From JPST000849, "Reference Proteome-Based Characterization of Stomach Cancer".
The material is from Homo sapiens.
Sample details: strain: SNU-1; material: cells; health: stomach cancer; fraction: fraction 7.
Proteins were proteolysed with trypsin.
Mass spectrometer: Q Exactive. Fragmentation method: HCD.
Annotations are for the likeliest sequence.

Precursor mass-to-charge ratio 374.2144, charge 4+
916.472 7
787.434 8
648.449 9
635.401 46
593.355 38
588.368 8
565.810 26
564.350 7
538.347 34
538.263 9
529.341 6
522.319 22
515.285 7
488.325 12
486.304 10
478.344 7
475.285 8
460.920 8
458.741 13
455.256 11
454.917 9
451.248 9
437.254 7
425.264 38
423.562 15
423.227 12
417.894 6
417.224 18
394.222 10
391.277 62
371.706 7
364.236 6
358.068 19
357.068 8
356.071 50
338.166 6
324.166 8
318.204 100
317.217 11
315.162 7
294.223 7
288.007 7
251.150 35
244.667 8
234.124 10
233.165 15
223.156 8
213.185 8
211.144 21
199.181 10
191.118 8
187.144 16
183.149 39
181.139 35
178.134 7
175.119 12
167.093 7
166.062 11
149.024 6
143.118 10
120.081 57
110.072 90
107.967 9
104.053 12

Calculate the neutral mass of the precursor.
M = (m/z − 1.00728) × 4 = 1492.828 Da.

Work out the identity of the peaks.
m/z 181.139: y1 +R(+6)
m/z 294.223: y2 +I
m/z 391.277: y3 +P
m/z 522.319: y4 +M
m/z 593.355: y5 +A
m/z 787.434: y7 +GH
m/z 394.222: y7++
m/z 916.472: y8 +E
m/z 458.741: y8++
m/z 515.285: y9++ +L
m/z 565.810: y10++ +T
m/z 423.227: y11+++ +H
m/z 460.920: y12+++ +L
m/z 364.236: b3 +LLH
m/z 451.248: b8++
m/z 199.181: a2
m/z 104.053: Imm-M
m/z 110.072: Imm-H
m/z 423.562: y11+++ 13C

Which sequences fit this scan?
LLHTLEGHAMPIR(+6)
Probability correct: 99%

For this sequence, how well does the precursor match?
By calculation the m/z is 374.2143, which means an error of +0.3 ppm.

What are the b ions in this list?
b3 and b8.